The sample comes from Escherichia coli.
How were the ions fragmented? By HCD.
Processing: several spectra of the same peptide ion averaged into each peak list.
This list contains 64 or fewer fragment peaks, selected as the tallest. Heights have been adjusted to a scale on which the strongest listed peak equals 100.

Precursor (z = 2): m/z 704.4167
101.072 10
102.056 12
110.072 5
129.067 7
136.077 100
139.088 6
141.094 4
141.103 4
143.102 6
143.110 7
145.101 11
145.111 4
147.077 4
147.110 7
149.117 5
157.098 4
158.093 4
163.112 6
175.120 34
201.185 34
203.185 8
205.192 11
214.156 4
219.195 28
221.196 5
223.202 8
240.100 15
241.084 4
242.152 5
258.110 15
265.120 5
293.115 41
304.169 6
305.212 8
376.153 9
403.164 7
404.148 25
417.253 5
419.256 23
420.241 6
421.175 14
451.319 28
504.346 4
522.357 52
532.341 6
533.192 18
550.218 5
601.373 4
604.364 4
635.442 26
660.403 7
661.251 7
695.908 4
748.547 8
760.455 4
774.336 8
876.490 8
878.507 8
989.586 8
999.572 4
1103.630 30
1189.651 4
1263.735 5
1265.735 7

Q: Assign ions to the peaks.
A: 101.072: Imm-Q, 102.056: Imm-E, 158.093: y1-NH3, 175.120: y1, 304.169: y2, 305.212: whole tag, 417.253: y3, 419.256: b1, 504.346: a2, 532.341: b2, 601.373: y5, 660.403: b3, 695.908: precursor-NH3++, 876.490: y7, 878.507: b5, 989.586: y8

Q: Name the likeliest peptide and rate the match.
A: [iTRAQ8plex]-NIQFAILER (high, 99%)

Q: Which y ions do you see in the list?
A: y1, y2, y3, y5, y7 and y8.